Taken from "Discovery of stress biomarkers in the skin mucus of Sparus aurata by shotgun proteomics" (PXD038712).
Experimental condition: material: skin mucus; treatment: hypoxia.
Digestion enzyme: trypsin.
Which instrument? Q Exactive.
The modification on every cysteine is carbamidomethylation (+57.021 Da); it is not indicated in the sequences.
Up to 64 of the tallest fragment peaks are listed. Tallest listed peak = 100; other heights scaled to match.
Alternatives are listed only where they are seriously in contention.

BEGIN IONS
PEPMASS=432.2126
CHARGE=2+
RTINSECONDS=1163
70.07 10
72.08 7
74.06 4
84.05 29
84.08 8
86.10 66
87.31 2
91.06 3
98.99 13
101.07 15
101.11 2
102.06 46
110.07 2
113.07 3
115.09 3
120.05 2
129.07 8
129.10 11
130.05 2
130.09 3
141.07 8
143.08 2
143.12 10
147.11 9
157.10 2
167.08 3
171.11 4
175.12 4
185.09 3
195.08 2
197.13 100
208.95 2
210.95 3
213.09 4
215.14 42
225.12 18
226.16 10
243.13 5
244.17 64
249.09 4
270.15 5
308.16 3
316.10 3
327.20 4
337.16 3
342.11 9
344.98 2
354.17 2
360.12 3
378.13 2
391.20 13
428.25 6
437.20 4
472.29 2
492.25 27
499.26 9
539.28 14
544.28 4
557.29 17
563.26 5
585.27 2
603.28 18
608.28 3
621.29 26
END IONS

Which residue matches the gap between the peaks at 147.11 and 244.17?
gap=97.06; residue=proline (P); residue mass=97.05

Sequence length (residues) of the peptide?
Its length is 7 residues.

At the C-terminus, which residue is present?
The residue is lysine (K).

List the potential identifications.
{"ELETM[+15.9949]PK": "99%"}

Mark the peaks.
147.11 -> y(1) | 244.17 -> y(2) | 391.20 -> y(3) | 492.25 -> y(4) | 621.29 -> y(5) | 243.13 -> b(2) | 129.10 -> y(1)-H2O | 130.09 -> y(1)-NH3 | 226.16 -> y(2)-H2O | 327.20 -> y(3)-CH4SO | 428.25 -> y(4)-CH4SO | 557.29 -> y(5)-CH4SO | 603.28 -> y(5)-H2O | 225.12 -> b(2)-H2O | 354.17 -> b(3)-H2O | 102.06 -> a(1) | 215.14 -> a(2) | 249.09 -> TM[+15.9949] internal | 360.12 -> ETM[+15.9949]-H2O internal | 378.13 -> ETM[+15.9949] internal | 70.07 -> imm. P | 74.06 -> imm. T | 84.05 -> imm. E-H2O | 84.08 -> imm. K-NH3 | 86.10 -> imm. L/I | 101.11 -> imm. K

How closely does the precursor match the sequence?
The calculated value is m/z 432.2126, and the resulting error is 0.0 ppm.